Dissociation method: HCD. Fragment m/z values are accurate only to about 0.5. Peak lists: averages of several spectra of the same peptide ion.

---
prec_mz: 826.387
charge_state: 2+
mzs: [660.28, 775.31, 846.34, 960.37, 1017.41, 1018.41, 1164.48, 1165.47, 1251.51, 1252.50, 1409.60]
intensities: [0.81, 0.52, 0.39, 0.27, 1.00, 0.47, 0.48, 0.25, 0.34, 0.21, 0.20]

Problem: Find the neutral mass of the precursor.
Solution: With 1.00728 as the proton mass, (m/z − 1.00728) × 2 = 1650.759 Da.

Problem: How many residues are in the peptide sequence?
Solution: 17 amino acid residues.

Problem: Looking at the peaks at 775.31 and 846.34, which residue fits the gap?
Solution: Subtraction gives 71.03, which matches the residue mass of alanine (A) (71.04).

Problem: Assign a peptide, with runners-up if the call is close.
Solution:
1) LEASSFGNADGGNLGSR [firm, 99%]

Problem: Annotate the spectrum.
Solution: y7 (660.28), y8 (775.31), y9 (846.34), y10 (960.37), y11 (1017.41), y12 (1164.48), y13 (1251.51), y15 (1409.60), y11 iso1 (1018.41), y12 iso1 (1165.47), y13 iso1 (1252.50)

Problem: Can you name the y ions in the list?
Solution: y7, y8, y9, y10, y11, y12, y13 and y15.